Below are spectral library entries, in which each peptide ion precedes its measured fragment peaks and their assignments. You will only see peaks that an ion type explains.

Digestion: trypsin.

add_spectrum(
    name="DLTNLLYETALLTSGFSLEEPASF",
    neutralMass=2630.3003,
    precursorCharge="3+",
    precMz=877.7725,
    ions={102.055: (6, "immonium E"), 120.081: (61, "immonium F"), 136.076: (4, "immonium Y"), 141.102: (32, "int PA-CO"), 159.076: (7, "int AS"), 166.086: (68, "y1"), 169.097: (46, "int PA"), 201.123: (56, "a2"), 216.098: (12, "int TN"), 229.119: (28, "b2"), 235.108: (13, "y2-H2O"), 238.119: (8, "int PAS-H2O"), 241.082: (4, "int EE-H2O"), 253.119: (75, "y2"), 256.128: (39, "int PAS"), 259.093: (11, "int EE"), 306.144: (4, "y3-H2O"), 312.156: (11, "b3-H2O"), 324.155: (8, "y3"), 330.166: (19, "b3"), 341.221: (5, "int NLL"), 372.177: (5, "int LEE"), 403.199: (21, "y4-H2O"), 421.209: (100, "y4"), 426.196: (17, "b4-H2O"), 442.266: (8, "int LTNL"), 444.210: (18, "b4"), 459.211: (7, "int SLEE"), 529.298: (14, "a5"), 540.268: (19, "b5-NH3"), 550.257: (12, "y5"), 557.292: (62, "b5"), 642.383: (4, "a6"), 653.354: (16, "b6-NH3"), 670.376: (28, "b6"), 816.413: (14, "b7-NH3"), 833.436: (18, "b7"), 945.463: (10, "b8-NH3"), 962.483: (13, "b8"), 1045.523: (23, "b9-H2O"), 1063.531: (11, "b9"), 1116.558: (45, "b10-H2O"), 1134.569: (21, "b10"), 1229.644: (12, "b11-H2O"), 1247.649: (19, "b11"), 1343.711: (4, "b12-NH3"), 1360.727: (5, "b12")}
)
Posterior probability: 99%

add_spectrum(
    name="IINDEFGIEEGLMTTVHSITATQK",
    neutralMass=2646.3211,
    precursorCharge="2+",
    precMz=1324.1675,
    ions={129.102: (24, "y1-H2O"), 199.180: (27, "a2"), 227.174: (20, "b2"), 258.143: (8, "y2-NH3"), 275.172: (9, "y2"), 343.160: (10, "int IND"), 359.122: (33, "int NDE"), 376.216: (27, "y3"), 392.146: (7, "int DEF"), 429.201: (7, "int GIEE"), 447.260: (19, "y4"), 456.246: (25, "b4"), 472.205: (26, "int INDE"), 506.189: (24, "int NDEF"), 548.303: (45, "y5"), 557.296: (10, "a5"), 568.260: (8, "b5-NH3"), 585.289: (29, "b5"), 661.394: (17, "y6"), 714.340: (10, "b6-H2O"), 732.355: (14, "b6"), 748.421: (56, "y7"), 761.381: (12, "a7"), 772.352: (25, "b7-NH3"), 789.380: (43, "b7"), 800.397: (6, "y15-NH3 2+"), 867.459: (12, "y8-H2O"), 873.449: (12, "y16 2+"), 885.477: (100, "y8"), 902.461: (19, "b8"), 984.550: (29, "y9"), 1013.487: (9, "b9-H2O"), 1023.524: (8, "y19-NH3 2+"), 1085.592: (39, "y10"), 1160.539: (11, "b10"), 1186.643: (59, "y11"), 1217.563: (14, "b11"), 1299.655: (12, "y12-H2O"), 1317.682: (62, "y12"), 1330.647: (7, "b12"), 1430.769: (18, "y13"), 1487.787: (76, "y14"), 1598.810: (15, "y15-H2O"), 1616.833: (44, "y15"), 1727.857: (15, "y16-H2O"), 1745.871: (64, "y16"), 1858.978: (8, "y17"), 1897.970: (7, "y18-H2O"), 1915.975: (46, "y18"), 2403.152: (13, "y22-H2O")}
)
Posterior probability: 98%